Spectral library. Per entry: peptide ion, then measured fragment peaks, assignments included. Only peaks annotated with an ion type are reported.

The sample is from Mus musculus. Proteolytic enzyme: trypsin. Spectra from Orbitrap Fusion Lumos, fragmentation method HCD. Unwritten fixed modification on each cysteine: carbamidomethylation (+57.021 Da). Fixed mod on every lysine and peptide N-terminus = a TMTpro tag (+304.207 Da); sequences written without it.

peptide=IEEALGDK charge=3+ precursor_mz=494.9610
[102.055,7] (imm E)
[143.118,1] (int(LG-CO))
[145.061,2] (int(GD-CO))
[157.134,3] (int(AL-CO))
[171.113,3] (int(LG))
[173.056,2] (int(GD))
[185.129,1] (int(AL))
[241.082,3] (int(EE-H2O))
[259.093,3] (int(EE))
[283.678,3] (y2++)
[286.140,2] (int(LGD))
[305.215,10] (tag ion)
[390.304,6] (a1)
[418.299,26] (b1)
[451.321,44] (y1)
[519.347,2] (a2)
[547.342,33] (b2)
[566.348,27] (y2)
[605.359,3] (y3-H2O)
[623.370,89] (y3)
[648.390,10] (a3)
[658.374,2] (b3-H2O)
[676.385,100] (b3)
[719.428,13] (y4-NH3)
[729.412,5] (b4-H2O)
[736.454,7] (y4)
[747.422,93] (b4)
[860.506,2] (b5)
Est. probability: 0.99

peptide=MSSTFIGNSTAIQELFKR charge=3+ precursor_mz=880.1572
[120.081,100] (imm F)
[175.119,21] (y1)
[305.215,51] (tag ion)
[436.258,32] (b1)
[711.370,27] (b4)
[858.435,47] (b5)
[867.578,20] (y4)
[971.509,26] (b6)
[996.625,20] (y5)
[1124.680,13] (y6)
[1308.793,17] (y8)
[1409.844,14] (y9)
[1496.873,16] (y10)
[1610.915,15] (y11)
[1667.937,41] (y12)
[1781.021,17] (y13)
Est. probability: 0.90
Close rivals: M[+15.9949]SATFIGNSTAIQELFKR 0.05

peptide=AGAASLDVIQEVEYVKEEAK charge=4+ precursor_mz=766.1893
[201.123,13] (int(SL))
[242.150,17] (int(IQ))
[258.108,20] (int(QE))
[305.217,15] (tag ion)
[316.150,24] (int(SLD))
[451.320,37] (y1)
[504.312,13] (b3)
[522.357,32] (y2)
[575.348,32] (b4)
[606.876,36] (y5++)
[644.370,26] (b5-H2O)
[656.410,26] (y6++)
[662.382,22] (b5)
[737.943,28] (y7++)
[775.463,18] (b6)
[780.442,25] (y4)
[802.465,24] (y8++)
[851.993,17] (y9++)
[852.495,28] (y9++ M+1)
[890.491,100] (b7)
[916.518,24] (y10++)
[972.030,22] (y11-NH3++)
[989.555,68] (b8)
[1102.640,29] (b9)
Est. probability: 0.99